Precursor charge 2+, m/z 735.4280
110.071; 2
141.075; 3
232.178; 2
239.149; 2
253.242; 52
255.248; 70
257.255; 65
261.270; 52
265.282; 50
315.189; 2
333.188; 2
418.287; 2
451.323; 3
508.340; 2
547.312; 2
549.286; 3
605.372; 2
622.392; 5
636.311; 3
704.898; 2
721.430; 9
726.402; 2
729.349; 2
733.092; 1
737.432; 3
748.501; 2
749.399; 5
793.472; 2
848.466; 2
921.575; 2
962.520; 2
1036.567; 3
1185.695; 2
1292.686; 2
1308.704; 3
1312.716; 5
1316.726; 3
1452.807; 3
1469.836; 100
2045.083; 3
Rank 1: (+304.21)-EDSLVNGK(+304.21)
Estimated probability: 0.90
Not ruled out: n/a
Modified residues: a TMTpro tag on the N-terminus and a TMTpro tag on K8 | Elemental formula: C51[13C]14H110N12[15N]4O21 | Monoisotopic mass: 1468.8383 Da | Error: +2.2 ppm | Intensity explained: 6% | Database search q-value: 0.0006 | Order taken from the database: E1-D2
Matched peaks: 451.32 -> y1 | 508.34 -> y2 | 622.39 -> y3 | 921.58 -> y6 | 549.29 -> b2 | 636.31 -> b3 | 749.40 -> b4 | 848.47 -> b5 | 962.52 -> b6

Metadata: The analysed material came from Cricetulus griseus. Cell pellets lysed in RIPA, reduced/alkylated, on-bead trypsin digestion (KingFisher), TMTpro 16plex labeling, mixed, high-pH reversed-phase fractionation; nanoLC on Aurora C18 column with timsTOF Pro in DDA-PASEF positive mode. Recorded for this sample: run type: fraction series; strain: CHO-K1 GS; material: cells; extract: tryptic peptides, high pH reversed-phase fraction; fraction: fraction 2. The digestion used trypsin. Acquisition instrument: timsTOF Pro.